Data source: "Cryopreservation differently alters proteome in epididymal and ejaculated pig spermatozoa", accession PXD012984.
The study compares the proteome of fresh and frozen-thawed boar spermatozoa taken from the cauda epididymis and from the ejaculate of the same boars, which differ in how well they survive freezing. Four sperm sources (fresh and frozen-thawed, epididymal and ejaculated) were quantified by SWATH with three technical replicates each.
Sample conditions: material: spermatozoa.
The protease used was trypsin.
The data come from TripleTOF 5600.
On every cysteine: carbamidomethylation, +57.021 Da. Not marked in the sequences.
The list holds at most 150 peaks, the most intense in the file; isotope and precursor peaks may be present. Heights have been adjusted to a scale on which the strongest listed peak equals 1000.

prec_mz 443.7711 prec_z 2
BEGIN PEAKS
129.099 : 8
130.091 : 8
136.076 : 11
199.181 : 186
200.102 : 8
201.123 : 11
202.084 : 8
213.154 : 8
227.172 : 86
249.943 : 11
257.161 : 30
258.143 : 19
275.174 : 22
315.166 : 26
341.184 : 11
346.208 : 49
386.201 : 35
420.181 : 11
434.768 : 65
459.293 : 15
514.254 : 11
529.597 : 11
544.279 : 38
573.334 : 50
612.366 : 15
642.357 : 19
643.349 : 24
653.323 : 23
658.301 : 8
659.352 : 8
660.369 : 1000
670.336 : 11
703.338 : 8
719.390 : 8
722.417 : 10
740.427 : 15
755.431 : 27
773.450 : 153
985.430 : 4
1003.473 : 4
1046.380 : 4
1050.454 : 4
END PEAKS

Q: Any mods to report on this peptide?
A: No, none.

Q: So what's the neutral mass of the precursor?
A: The expression (m/z − 1.00728) × 2 evaluates to 885.528 Da.

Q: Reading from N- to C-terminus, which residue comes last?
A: That is lysine (K).

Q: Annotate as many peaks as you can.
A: 275.174 -> y2 +QK, 346.208 -> y3 +A, 459.293 -> y4 +L, 573.334 -> y5 +N, 660.369 -> y6 +S, 773.450 -> y7 +L, 227.172 -> b2 +LL, 612.366 -> b6, 740.427 -> b7 +Q, 257.161 -> y2-18, 258.143 -> y2-17, 642.357 -> y6-18, 643.349 -> y6-17, 755.431 -> y7-18, 722.417 -> b7-18, 199.181 -> a2, 434.768 -> parent-18^2, 200.102 -> internal AQ, 201.123 -> internal LS, 202.084 -> internal SN, 315.166 -> internal LSN, 386.201 -> internal SNLA

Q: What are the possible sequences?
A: LLSNLAQK
Est. probability: 0.99

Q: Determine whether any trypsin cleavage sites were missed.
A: No missed sites.

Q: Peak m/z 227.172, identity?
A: m/z: 227.172 | Ion: b2 | Description: the first 2 residues (LL), charge 1+